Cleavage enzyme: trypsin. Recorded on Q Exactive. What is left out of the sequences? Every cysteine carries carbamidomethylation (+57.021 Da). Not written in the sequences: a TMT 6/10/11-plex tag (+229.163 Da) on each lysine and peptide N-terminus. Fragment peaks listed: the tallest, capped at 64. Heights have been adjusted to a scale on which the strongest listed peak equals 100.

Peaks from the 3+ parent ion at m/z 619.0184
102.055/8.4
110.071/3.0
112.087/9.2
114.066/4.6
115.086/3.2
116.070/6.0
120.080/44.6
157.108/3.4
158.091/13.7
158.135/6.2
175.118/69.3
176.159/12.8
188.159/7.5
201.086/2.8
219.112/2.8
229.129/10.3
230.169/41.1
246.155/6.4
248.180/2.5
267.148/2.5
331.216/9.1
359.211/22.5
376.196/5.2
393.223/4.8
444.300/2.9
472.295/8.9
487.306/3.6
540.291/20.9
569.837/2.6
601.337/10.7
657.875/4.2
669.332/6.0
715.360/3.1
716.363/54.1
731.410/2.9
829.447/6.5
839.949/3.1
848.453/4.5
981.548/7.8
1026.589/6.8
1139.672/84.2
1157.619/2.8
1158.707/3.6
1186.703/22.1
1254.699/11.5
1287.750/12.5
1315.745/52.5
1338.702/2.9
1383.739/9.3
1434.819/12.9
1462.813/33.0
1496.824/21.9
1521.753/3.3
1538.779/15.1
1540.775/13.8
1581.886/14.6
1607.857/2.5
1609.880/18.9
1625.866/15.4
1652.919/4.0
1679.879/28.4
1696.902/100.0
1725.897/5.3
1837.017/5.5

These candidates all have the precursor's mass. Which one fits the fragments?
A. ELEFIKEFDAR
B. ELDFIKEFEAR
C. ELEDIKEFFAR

Option: C; peptide: ELEDIKEFFAR.

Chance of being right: 0.99
Fragment ions: {"102.055": "E immonium", "112.087": "R-NH3 immonium", "120.080": "F immonium", "157.108": "y1-H2O", "158.091": "y1-NH3", "175.118": "y1", "219.112": "FA internal", "229.129": "y2-NH3", "230.169": "whole tag", "246.155": "y2", "331.216": "a1", "359.211": "b1", "376.196": "y3-NH3", "393.223": "y3", "444.300": "a2", "472.295": "b2", "487.306": "KE internal", "540.291": "y4", "601.337": "b3", "669.332": "y5", "716.363": "b4", "829.447": "b5", "1026.589": "y6", "1139.672": "y7", "1158.707": "a6", "1186.703": "b6", "1254.699": "y8", "1287.750": "a7", "1315.745": "b7", "1383.739": "y9", "1434.819": "a8", "1462.813": "b8", "1496.824": "y10", "1581.886": "a9", "1609.880": "b9"}